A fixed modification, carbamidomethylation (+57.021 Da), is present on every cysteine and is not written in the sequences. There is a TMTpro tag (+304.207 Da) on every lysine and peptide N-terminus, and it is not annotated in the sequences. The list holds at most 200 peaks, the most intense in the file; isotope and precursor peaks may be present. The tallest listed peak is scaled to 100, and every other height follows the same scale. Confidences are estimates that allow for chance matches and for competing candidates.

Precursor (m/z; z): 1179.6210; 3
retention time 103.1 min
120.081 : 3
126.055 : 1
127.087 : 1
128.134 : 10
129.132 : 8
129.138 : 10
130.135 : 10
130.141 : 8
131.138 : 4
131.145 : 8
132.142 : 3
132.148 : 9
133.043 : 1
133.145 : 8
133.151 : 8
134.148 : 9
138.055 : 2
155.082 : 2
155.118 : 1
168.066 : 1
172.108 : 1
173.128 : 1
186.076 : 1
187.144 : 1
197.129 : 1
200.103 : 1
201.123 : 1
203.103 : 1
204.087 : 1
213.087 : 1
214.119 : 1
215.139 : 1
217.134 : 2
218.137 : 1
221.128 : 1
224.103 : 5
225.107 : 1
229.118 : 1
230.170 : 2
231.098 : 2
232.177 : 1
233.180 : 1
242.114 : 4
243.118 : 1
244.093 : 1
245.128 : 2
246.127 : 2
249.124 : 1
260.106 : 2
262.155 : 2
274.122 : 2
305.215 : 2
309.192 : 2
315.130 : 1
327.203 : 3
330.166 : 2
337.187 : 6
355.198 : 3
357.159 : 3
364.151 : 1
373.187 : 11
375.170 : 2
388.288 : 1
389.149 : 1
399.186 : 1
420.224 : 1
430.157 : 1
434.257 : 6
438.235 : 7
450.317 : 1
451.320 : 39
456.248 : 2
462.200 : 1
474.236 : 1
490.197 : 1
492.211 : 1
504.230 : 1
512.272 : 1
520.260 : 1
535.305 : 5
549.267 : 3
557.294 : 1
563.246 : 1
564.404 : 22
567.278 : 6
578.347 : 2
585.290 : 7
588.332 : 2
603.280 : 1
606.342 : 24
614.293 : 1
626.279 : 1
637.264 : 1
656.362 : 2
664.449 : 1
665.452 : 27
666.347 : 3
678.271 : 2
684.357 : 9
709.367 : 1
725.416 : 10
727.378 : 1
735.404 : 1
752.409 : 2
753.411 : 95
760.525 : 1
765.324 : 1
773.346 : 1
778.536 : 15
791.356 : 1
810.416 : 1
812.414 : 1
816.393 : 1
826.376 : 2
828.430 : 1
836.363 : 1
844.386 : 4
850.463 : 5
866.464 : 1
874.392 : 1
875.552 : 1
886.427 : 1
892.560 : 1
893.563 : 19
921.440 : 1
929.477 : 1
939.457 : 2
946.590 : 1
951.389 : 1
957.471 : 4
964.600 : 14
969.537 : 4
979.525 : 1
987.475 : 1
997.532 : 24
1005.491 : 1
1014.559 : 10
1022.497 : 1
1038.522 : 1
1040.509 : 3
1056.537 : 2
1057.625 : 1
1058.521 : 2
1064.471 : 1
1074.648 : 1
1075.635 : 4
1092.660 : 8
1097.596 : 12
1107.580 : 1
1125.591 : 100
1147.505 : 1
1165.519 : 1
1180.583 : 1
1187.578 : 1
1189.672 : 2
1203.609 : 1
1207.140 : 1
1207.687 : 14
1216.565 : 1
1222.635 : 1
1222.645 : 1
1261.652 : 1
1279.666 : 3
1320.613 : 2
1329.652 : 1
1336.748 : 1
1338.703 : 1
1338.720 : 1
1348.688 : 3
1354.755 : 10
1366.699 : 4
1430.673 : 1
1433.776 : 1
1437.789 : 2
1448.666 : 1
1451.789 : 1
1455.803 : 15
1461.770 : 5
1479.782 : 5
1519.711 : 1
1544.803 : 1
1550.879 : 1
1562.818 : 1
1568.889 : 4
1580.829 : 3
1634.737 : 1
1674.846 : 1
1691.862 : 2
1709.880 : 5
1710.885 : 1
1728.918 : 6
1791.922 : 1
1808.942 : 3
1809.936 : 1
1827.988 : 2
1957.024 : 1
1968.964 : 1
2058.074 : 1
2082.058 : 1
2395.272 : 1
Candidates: {"ETAFPFQPGSITEVCITFDQADLTIK": 0.99}
Mods: only the fixed ones
Chemical formula: C148[13C]14H252N32[15N]4O49S
Theoretical neutral mass: 3535.8406 Da
Species: Rattus norvegicus
Neutral mass: 3535.841 Da
Peak labels: 120.081 Imm-F, 127.087 internal PG-CO, 128.134 reporter, 129.132 reporter, 129.138 reporter, 130.135 reporter, 130.141 reporter, 131.138 reporter, 131.145 reporter, 132.142 reporter, 132.148 reporter, 133.043 Imm-C(cam), 133.145 reporter, 133.151 reporter, 134.148 reporter, 155.082 internal PG, 172.108 internal QA-CO, 173.128 internal SI-CO, 187.144 internal IT-CO, 197.129 internal IT-H2O, 200.103 internal QA, 201.123 internal SI, 203.103 internal TE-CO, 213.087 internal TE-H2O, 215.139 internal IT, 217.134 internal FP-CO, 218.137 internal FP-CO isotope, 221.128 internal TF-CO, 224.103 internal PGS-H2O, 225.107 internal PGS-H2O isotope, 229.118 internal EV, 231.098 internal TE, 242.114 internal PGS, 243.118 internal PGS isotope, 244.093 internal DQ, 245.128 internal FP, 246.127 internal CI-CO, 249.124 internal TF, 260.106 internal VC, 274.122 internal CI, 305.215 tag ion, 315.130 internal DQA, 330.166 internal TEV, 355.198 internal PGSI, 357.159 internal CIT-H2O, 364.151 internal TFD, 373.187 internal PFQ, 375.170 internal CIT, 389.149 internal EVC, 430.157 internal DQAD, 434.257 b1, 451.320 y1, 456.248 internal PGSIT, 462.200 internal FDQA, 474.236 internal VCIT, 490.197 internal TEVC, 492.211 internal TFDQ, 520.260 internal FPFQ, 535.305 b2, 564.404 y2, 578.347 a3, 585.290 internal PGSITE, 588.332 b3-H2O, 606.342 b3, 614.293 internal PFQPGS, 665.452 y3, 725.416 a4, 735.404 b4-H2O, 753.411 b4, 760.525 y4-H2O, 778.536 y4, 850.463 b5, 875.552 y5-H2O, 893.563 y5, 946.590 y6-H2O, 964.600 y6, 969.537 a6, 979.525 b6-H2O, 997.532 b6, 1074.648 y7-H2O, 1075.635 y7-NH3, 1092.660 y7, 1097.596 a7, 1107.580 b7-H2O, 1125.591 b7, 1189.672 y8-H2O, 1207.687 y8, 1222.645 b8, 1261.652 b9-H2O, 1279.666 b9, 1336.748 y9-H2O, 1338.703 a10, 1348.688 b10-H2O, 1354.755 y9, 1366.699 b10, 1437.789 y10-H2O, 1451.789 a11, 1455.803 y10, 1461.770 b11-H2O, 1479.782 b11, 1550.879 y11-H2O, 1562.818 b12-H2O, 1568.889 y11, 1580.829 b12, 1691.862 b13-H2O, 1709.880 b13, 1710.885 b13 isotope, 1728.918 y12, 1791.922 b14-NH3, 1808.942 b14, 1809.936 b14 isotope, 1827.988 y13, 1957.024 y14, 1968.964 b15, 2058.074 y15, 2082.058 b16

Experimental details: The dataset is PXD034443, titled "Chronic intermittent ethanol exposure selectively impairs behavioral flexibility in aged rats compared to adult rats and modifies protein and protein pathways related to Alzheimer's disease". The sample was sourced from Rattus norvegicus. Peptides were produced with trypsin as the protease. The mass spectrometer used for acquisition was Q Exactive HF.